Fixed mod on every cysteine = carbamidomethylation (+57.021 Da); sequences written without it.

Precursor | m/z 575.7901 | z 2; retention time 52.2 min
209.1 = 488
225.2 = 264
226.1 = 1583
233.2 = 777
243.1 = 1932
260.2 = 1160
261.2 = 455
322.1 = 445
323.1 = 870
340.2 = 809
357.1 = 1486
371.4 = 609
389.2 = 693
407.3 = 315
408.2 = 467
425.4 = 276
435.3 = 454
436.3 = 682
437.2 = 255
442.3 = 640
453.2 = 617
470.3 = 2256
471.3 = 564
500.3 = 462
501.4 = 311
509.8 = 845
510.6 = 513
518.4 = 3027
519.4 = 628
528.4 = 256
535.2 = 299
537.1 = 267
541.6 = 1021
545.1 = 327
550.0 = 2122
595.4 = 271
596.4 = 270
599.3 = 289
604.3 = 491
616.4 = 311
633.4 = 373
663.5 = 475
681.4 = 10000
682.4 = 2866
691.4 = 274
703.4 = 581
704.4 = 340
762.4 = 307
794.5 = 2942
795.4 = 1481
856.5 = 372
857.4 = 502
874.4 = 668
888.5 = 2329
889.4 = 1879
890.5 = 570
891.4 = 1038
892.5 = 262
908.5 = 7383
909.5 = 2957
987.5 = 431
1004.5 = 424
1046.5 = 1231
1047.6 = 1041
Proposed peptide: NQNIYEEIK (confident)
PTMs: none; Chemical formula: C50H79N13O18; Theoretical neutral mass: 1149.5666 Da; Explained intensity: 68%; Backbone bonds with an ion: 7 of 8; Order not fixed by the main ion series: N1-Q2
Assigned peaks:
209.1 = 488 [n/a]
225.2 = 264 [b2-H2O]
226.1 = 1583 [b2-NH3]
233.2 = 777 [n/a]
243.1 = 1932 [b2]
260.2 = 1160 [y2]
261.2 = 455 [n/a]
322.1 = 445 [n/a]
323.1 = 870 [n/a]
340.2 = 809 [b3-NH3]
357.1 = 1486 [b3]
371.4 = 609 [n/a]
389.2 = 693 [y3]
407.3 = 315 [n/a]
408.2 = 467 [n/a]
425.4 = 276 [n/a]
435.3 = 454 [n/a]
436.3 = 682 [n/a]
437.2 = 255 [n/a]
442.3 = 640 [n/a]
453.2 = 617 [b4-NH3]
470.3 = 2256 [b4]
471.3 = 564 [b4 13C]
500.3 = 462 [y4-H2O]
501.4 = 311 [n/a]
509.8 = 845 [y8-H2O++]
510.6 = 513 [n/a]
518.4 = 3027 [y4]
519.4 = 628 [y4 13C]
528.4 = 256 [n/a]
535.2 = 299 [n/a]
537.1 = 267 [n/a]
541.6 = 1021 [n/a]
545.1 = 327 [n/a]
550.0 = 2122 [n/a]
595.4 = 271 [n/a]
596.4 = 270 [n/a]
599.3 = 289 [n/a]
604.3 = 491 [n/a]
616.4 = 311 [b5-NH3]
633.4 = 373 [b5]
663.5 = 475 [y5-H2O]
681.4 = 10000 [y5]
682.4 = 2866 [y5 13C]
691.4 = 274 [n/a]
703.4 = 581 [n/a]
704.4 = 340 [n/a]
762.4 = 307 [b6]
794.5 = 2942 [y6]
795.4 = 1481 [y6 13C]
856.5 = 372 [n/a]
857.4 = 502 [n/a]
874.4 = 668 [b7-NH3]
888.5 = 2329 [n/a]
889.4 = 1879 [n/a]
890.5 = 570 [n/a]
891.4 = 1038 [b7]
892.5 = 262 [b7 13C]
908.5 = 7383 [y7]
909.5 = 2957 [y7 13C]
987.5 = 431 [b8-NH3]
1004.5 = 424 [b8]
1046.5 = 1231 [n/a]
1047.6 = 1041 [n/a]

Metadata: The study's record names Mesomycoplasma hyopneumoniae 232 and Mycoplasma feriruminatoris. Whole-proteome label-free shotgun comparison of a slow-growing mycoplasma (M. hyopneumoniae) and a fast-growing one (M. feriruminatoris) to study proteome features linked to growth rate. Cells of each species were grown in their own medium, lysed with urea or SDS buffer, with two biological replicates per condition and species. The sample: strain: 232; material: cells; medium: Hayflick medium without glucose with 0.5% sodium pyruvate; time: 48 h growth. Protein digestion was performed with trypsin. The mass spectrometer used was LTQ Orbitrap Velos, with CID as the fragmentation method. MS2 resolution: low (0.5 m/z tolerance).